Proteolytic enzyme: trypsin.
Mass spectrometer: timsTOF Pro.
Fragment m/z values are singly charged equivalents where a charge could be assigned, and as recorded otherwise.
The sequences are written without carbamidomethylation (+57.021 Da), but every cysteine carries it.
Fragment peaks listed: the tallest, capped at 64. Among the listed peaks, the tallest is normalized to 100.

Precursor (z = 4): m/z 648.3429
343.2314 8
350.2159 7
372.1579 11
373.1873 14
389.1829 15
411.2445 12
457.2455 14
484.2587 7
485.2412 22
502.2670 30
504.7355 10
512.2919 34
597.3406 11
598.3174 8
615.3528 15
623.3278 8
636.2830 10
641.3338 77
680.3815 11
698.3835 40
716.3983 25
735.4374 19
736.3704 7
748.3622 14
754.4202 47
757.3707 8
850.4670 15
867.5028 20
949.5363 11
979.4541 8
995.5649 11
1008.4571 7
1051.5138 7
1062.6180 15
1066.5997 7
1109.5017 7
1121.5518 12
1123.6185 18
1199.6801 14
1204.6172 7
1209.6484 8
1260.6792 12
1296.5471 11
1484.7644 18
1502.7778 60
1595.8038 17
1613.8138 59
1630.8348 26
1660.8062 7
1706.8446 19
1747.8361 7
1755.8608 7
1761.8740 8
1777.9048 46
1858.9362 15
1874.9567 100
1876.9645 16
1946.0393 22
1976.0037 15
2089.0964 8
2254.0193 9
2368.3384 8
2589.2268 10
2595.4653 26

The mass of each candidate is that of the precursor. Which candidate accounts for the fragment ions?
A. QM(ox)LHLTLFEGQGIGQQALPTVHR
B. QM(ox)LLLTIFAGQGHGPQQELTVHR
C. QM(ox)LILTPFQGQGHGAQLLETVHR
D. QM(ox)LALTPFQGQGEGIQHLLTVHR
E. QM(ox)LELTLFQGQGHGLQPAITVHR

C

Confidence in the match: almost certain
Identified fragments: 372.16 b3-NH3; 373.19 int. PFQ; 389.18 b3; 411.24 y3; 484.26 b4-H2O; 485.24 b4-NH3; 502.27 b4; 512.29 y4; 597.34 b5-H2O; 615.35 b5; 623.33 y5-H2O; 641.33 y5; 698.38 b6-H2O; 716.40 b6; 754.42 y6; 867.50 y7; 995.56 y8; 1066.60 y9; 1123.62 y10; 1260.68 y11; 1484.76 y14-H2O; 1502.78 y14; 1595.80 b15; 1613.81 y15-NH3; 1630.83 y15; 1777.90 y16; 1874.96 y17; 1976.00 y18; 2089.10 y19